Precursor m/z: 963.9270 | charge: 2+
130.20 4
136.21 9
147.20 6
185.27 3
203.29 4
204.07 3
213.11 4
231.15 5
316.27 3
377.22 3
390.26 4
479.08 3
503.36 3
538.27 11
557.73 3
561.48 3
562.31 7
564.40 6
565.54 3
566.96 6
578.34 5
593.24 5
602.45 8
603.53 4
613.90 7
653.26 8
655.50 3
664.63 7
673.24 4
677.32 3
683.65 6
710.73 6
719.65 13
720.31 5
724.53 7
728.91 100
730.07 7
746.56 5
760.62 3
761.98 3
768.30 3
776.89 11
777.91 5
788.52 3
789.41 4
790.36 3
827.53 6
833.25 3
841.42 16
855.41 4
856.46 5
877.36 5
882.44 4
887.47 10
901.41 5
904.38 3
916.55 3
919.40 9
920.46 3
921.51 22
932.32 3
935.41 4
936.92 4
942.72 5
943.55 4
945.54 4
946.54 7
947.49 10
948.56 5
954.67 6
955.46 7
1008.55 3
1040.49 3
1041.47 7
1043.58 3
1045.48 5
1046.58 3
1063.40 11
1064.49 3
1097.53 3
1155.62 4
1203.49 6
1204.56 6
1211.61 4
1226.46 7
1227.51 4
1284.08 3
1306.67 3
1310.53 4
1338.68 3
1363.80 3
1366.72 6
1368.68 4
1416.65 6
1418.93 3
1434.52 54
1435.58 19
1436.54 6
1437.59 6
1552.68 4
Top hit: YREDHADSASAYADEVK
Certainty: 99%
Next best: none
Mods: none
Elemental formula: C81H119N23O32
Theoretical neutral mass: 1925.8391 Da
Mass error: +0.2 ppm
Cleavages seen: 10 of 16
Neutral mass: 1925.839 Da
Explained peaks: 130.20 [y1-NH3]; 147.20 [y1]; 561.48 [y5]; 564.40 [b4]; 565.54 [b4 M+1]; 602.45 [b11++]; 719.65 [b13++]; 724.53 [y6]; 776.89 [b14++]; 841.42 [b15++]; 887.47 [b7]; 1040.49 [y10]; 1045.48 [b9]; 1046.58 [b9 M+1]; 1155.62 [y11]; 1203.49 [b11]; 1363.80 [y13]; 1366.72 [b12]; 1437.59 [b13]; 1552.68 [b14]

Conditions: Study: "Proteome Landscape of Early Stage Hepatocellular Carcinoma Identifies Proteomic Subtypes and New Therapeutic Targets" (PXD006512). The specimen is from Homo sapiens. Protease used: trypsin. The measurements used Orbitrap Fusion as the mass spectrometer and HCD for fragmentation. Fragment m/z values are accurate only to about 0.5.